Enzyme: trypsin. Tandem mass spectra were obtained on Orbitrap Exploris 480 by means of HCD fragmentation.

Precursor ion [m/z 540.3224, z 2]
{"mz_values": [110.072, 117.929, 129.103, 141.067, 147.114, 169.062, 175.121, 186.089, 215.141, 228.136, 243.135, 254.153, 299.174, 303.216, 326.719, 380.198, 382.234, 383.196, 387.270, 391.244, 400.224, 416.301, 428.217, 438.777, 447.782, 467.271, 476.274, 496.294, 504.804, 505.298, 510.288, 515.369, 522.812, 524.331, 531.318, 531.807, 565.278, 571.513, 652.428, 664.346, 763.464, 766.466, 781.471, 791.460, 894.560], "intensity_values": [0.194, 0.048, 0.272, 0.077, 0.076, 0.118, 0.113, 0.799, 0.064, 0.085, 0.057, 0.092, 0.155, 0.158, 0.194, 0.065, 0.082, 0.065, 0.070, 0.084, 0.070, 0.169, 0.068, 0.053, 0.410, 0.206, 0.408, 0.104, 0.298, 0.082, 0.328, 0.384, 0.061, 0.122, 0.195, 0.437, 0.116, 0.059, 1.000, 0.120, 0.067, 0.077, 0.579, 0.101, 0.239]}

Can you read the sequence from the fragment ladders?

Taking the precursor at m/z 540.3224 with its charge of 2+, we get a neutral mass of 1078.630 Da.

The y ions, taken from the C-terminus, build up from water plus a proton (19.018):
y1 147.114: +128.096 = K
y2 303.216: +156.102 = R
y3 416.301: +113.085 = L/I
y4 515.369: +99.068 = V
y5 652.428: +137.059 = H
y6 781.471: +129.043 = E
y7 894.560: +113.089 = L/I
Between the last y ion and the whole peptide (MH+): 185.08 = possibly A + N, or G + Q

b series read N-terminus first; origin at a proton (1.007):
b2 186.089: +185.082 = possibly A + N, or G + Q
b3 299.174: +113.085 = L/I
b4 428.217: +129.043 = E
b5 565.278: +137.061 = H
b6 664.346: +99.068 = V
Interval from the last b ion to the full peptide (MH+ less H2O): 397.28 = an unassigned stretch

From these steps alone: (185.082 Da)LEHVLRK. Each L may be isoleucine.

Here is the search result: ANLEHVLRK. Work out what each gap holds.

The gap of 185.082 is AN, calculated 185.080.
Calculated mass 1078.625 Da; observed 1078.630 Da.

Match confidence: 99%
Peaks accounted for:
652.428,y5
186.089,b2
781.471,y6
531.807,prec-NH3^2
447.782,y7^2
515.369,y4
504.804,y8^2
129.103,y1-H2O
894.560,y7
467.271,b8^2
531.318,prec-H2O^2
326.719,y5^2
110.072,Imm-H
416.301,y3
303.216,y2
299.174,b3
664.346,b6
169.062,b2-NH3
565.278,b5
496.294,y8-NH3^2
228.136,internal-NL
391.244,y6^2
382.234,y6-H2O^2
147.114,y1
400.224,a4
428.217,b4
763.464,y6-H2O
380.198,internal-LEH
215.141,internal-LE-CO
243.135,internal-LE
438.777,y7-H2O^2